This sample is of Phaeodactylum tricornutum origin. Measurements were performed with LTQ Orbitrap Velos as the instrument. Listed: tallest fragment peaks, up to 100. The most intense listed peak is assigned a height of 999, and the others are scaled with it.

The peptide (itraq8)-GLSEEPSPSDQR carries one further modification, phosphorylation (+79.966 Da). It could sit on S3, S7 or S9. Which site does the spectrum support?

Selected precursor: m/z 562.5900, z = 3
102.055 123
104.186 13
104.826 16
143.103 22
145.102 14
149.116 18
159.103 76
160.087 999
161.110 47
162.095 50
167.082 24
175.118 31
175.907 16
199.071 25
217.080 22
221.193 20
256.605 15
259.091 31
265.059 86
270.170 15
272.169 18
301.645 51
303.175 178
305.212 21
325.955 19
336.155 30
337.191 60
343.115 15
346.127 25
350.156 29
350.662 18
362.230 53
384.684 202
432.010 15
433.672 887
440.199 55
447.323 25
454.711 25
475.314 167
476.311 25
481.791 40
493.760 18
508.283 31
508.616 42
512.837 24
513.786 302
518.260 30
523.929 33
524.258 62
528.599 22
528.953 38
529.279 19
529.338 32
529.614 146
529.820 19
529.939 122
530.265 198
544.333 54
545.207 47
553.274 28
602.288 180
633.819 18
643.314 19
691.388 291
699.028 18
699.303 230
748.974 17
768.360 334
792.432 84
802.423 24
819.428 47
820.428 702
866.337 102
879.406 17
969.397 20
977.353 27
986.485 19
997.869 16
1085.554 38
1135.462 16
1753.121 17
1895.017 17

There is a fit between y5++ at 301.645 and y5+ at 602.288 and S7, and none between y5++ at 301.645 and y5+ at 602.288 and S9. There is a fit between y7++ at 433.672, b4+ at 691.388 and b5+ at 820.428 and S7, and none between y7++ at 433.672, b4+ at 691.388 and b5+ at 820.428 and S3. S7 bears the modification, and the peptide is (itraq8)-GLSEEPS(ph)PSDQR.

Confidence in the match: confident
Labelled peaks:
y1+: 175.118
y2+: 303.175
y5+: 602.288
y5++: 301.645
y7+: 866.337
y7++: 433.672
b1+: 362.230
b2+: 475.314
b4+: 691.388
b5+: 820.428
y6-H3PO4++: 336.155
y7-H3PO4+: 768.360
y7-H3PO4++: 384.684
y8-H2O+: 977.353
b3-H2O+: 544.333
b5-H2O+: 802.423
a2+: 447.323
a5+: 792.432
parent-H3PO4+++: 529.939
internal SE-H2O: 199.071
internal SE: 217.080
internal EE: 259.091
internal PS(ph): 265.059
internal SEE: 346.127
immonium E: 102.055
whole tag: 305.212
b2+ iso1: 476.311
parent-H3PO4+++ iso1: 530.265